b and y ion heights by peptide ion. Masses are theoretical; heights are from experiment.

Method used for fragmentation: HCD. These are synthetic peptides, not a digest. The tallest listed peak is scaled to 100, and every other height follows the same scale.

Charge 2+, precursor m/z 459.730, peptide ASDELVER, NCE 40
159.076 32 b2
175.119 100 y1
274.103 11 b3
304.162 40 y2
403.146 2 b4
403.230 82 y3
516.314 98 y4
645.357 82 y5
760.384 69 y6
847.416 31 y7

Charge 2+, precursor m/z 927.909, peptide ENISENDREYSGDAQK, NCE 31
147.113 60 y1
244.093 96 b2
275.171 41 y2
346.208 100 y3
357.177 25 b3
461.235 6 y4
518.257 29 y5
605.289 33 y6
749.824 26 y13++
755.308 11 b13++
768.352 12 y7
806.366 38 y14++
854.856 10 b15++
863.387 28 y15++
958.422 7 b8
1053.496 30 y9
1087.465 12 b9
1250.528 26 b10
1337.560 18 b11
1411.608 11 y12
1498.641 27 y13
1509.609 72 b13
1580.646 32 b14
1708.704 24 b15

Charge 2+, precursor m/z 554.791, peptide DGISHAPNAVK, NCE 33
147.113 72 y1
173.056 8 b2
246.181 24 y2
286.140 18 b3
317.218 12 y3
368.709 39 y7++
373.172 8 b4
396.685 15 b8++
412.225 65 y8++
431.261 6 y4
432.204 15 b9++
468.767 7 y9++
497.277 27 y10++
510.231 27 b5
528.314 100 y5
581.268 82 b6
599.351 81 y6
678.321 6 b7
736.410 33 y7
792.363 25 b8
823.442 50 y8
863.401 54 b9
936.526 1 y9
962.469 11 b10

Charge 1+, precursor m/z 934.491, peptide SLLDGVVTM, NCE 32
150.058 7 y1
201.123 100 b2
251.106 31 y2
314.207 26 b3
350.174 8 y3
429.234 44 b4
486.256 57 b5
585.324 91 b6
684.393 14 b7
785.440 6 b8

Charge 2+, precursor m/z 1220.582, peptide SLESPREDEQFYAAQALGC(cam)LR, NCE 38
175.119 89 y1
201.123 62 b2
288.203 21 y2
330.166 27 b3
448.234 13 y3
505.255 40 y4
586.265 13 b10++
618.339 29 y5
670.352 14 b6
689.376 30 y6
817.435 22 y7
888.472 38 y8
914.421 100 b8
959.509 51 y9
1012.486 25 y17++
1043.464 22 b9
1056.002 50 y18++
1122.572 38 y10
1171.523 19 b10
1269.641 40 y11
1318.591 33 b11
1397.699 58 y12
1526.742 61 y13
1623.729 18 b14
1641.769 18 y14

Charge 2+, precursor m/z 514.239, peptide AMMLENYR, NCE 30
175.119 5 y1
203.085 32 b2
334.125 10 b3
338.182 3 y2
347.680 2 y5++
413.200 5 y6++
452.225 15 y3
478.720 2 y7++
581.268 49 y4
694.352 69 y5
825.392 100 y6
956.433 4 y7